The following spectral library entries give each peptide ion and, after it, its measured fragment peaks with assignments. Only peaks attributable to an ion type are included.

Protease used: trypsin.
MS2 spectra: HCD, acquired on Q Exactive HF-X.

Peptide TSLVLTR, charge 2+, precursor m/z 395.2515
161.094 (50) [a2]
171.079 (9) [b2-H2O]
173.131 (14) [SL-CO internal]
175.121 (22) [y1]
185.167 (17) [LV-CO internal]
189.089 (35) [b2]
201.126 (13) [SL internal]
213.163 (9) [LV internal]
259.142 (8) [y2-NH3]
276.170 (13) [y2]
284.164 (28) [b3-H2O]
302.175 (9) [b3]
389.255 (71) [y3]
488.325 (100) [y4]
601.411 (81) [y5]
688.443 (28) [y6]
Confidence: 99%